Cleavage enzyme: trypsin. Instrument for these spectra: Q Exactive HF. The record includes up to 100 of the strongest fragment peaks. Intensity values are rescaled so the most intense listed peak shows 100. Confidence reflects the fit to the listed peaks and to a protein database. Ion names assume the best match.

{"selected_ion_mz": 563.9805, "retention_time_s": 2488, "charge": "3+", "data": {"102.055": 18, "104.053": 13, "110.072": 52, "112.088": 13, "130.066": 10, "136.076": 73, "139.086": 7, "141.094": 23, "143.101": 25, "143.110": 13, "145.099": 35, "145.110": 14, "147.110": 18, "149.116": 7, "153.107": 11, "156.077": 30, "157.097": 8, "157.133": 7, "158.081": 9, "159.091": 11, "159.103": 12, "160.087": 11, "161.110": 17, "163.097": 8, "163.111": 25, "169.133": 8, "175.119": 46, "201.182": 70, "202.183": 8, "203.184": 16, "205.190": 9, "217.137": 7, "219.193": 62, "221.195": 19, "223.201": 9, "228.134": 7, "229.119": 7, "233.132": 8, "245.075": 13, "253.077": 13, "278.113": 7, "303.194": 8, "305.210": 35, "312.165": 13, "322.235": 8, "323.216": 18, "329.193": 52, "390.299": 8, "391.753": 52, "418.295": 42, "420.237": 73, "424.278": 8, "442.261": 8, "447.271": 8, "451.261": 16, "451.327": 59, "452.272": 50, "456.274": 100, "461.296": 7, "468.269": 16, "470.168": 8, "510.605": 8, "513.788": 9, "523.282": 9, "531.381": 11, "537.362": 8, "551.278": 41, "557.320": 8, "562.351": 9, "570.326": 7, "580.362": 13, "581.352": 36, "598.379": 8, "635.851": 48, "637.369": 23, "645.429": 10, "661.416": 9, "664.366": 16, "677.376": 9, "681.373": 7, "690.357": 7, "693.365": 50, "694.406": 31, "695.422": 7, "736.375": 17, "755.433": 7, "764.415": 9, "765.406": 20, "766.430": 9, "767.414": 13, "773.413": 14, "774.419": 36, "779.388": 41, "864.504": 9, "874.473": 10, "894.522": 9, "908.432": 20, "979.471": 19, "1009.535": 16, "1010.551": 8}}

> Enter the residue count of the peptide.
It contains 12 residues.

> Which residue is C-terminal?
That is arginine (R).

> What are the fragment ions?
{"y1+": 175.12, "y3+": 329.19, "y5+": 598.38, "y7++": 391.75, "y8++": 456.27, "y9++": 513.79, "y10++": 570.33, "y11++": 635.85, "b1+": 420.24, "b2+": 551.28, "b3+": 664.37, "b4+": 779.39, "b5+": 908.43, "b6+": 979.47, "b9++": 681.37, "y3-NH3+": 312.17, "y4-NH3+": 468.27, "y5-NH3+": 581.35, "y8-NH3+": 894.52, "y8-H2O++": 447.27, "y9-NH3+": 1009.54, "a2+": 523.28, "imm. E": 102.06, "imm. M": 104.05, "imm. R-NH3": 112.09}

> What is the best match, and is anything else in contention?
[iTRAQ8plex]-DMIDEALLRPGR
P(correct): 99%

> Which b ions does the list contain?
b1, b2, b3, b4, b5, b6 and b9.

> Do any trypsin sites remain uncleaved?
Missed sites: 0.